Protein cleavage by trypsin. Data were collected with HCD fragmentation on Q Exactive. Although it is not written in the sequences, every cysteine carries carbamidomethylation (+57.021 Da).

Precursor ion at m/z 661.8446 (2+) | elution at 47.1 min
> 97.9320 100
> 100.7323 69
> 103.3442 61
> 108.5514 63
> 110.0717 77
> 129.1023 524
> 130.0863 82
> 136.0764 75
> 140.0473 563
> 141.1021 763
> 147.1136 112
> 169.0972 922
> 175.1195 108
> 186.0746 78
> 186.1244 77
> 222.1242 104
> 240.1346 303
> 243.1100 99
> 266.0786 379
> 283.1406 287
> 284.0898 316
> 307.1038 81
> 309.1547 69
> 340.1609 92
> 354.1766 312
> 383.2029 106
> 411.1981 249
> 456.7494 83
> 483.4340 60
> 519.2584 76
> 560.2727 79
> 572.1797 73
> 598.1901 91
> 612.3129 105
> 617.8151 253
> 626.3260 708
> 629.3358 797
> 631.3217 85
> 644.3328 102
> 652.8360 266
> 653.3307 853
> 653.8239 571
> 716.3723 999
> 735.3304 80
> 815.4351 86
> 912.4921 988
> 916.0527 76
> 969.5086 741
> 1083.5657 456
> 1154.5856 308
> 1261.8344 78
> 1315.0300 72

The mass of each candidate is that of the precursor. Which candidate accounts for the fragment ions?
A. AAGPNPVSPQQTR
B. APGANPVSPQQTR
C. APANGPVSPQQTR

C, which is APANGPVSPQQTR. Matching b and y ions: 8 for A, 10 for B and 14 for C.

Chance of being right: 99%
Peak annotations: 141.1021 [a2+]; 169.0972 [b2+]; 175.1195 [y1+]; 222.1242 [b3-H2O+]; 240.1346 [b3+]; 243.1100 [int(ANG)]; 283.1406 [int(PAN)]; 340.1609 [int(PANG)]; 354.1766 [b4+]; 383.2029 [a5+]; 411.1981 [b5+]; 456.7494 [y8++]; 612.3129 [y5-NH3+]; 617.8151 [y12-NH3++]; 626.3260 [y12++]; 629.3358 [y5+]; 652.8360 [prec-H2O++]; 653.3307 [prec-NH3++]; 716.3723 [y6+]; 815.4351 [y7+]; 912.4921 [y8+]; 969.5086 [y9+]; 1083.5657 [y10+]; 1154.5856 [y11+]